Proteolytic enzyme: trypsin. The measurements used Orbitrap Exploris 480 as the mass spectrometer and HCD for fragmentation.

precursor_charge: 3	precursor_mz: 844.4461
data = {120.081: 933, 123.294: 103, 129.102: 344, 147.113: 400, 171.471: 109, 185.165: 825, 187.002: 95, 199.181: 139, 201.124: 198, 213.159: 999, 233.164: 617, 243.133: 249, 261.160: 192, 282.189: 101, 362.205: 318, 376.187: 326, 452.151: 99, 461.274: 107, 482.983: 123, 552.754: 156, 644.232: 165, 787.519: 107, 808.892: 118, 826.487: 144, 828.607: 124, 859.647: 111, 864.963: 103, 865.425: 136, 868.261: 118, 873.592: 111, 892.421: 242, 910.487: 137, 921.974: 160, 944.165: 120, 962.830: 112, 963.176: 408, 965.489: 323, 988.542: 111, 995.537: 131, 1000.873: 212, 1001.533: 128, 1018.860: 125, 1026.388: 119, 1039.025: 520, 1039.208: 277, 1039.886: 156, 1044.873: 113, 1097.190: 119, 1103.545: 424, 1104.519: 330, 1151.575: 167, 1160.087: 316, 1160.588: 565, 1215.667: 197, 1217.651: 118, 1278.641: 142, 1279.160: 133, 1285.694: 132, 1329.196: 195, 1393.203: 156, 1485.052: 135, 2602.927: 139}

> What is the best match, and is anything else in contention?
1. VLIEFSLLRLENPDEAC(cam)AVSQK - very strong, 99%

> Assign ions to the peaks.
120.081: F immonium, 129.102: y1-H2O+, 147.113: y1+, 185.165: a2+, 201.124: internal SL, 213.159: b2+, 243.133: internal IE, 362.205: y3+, 461.274: y4+, 552.754: y10++, 644.232: internal PDEAC(cam)A, 808.892: y14++, 865.425: y15++, 892.421: y8+, 921.974: y16++, 965.489: y17++, 1039.025: y18++, 1103.545: y19++, 1151.575: y20-NH3++, 1160.087: y20++, 1160.588: y20++ iso1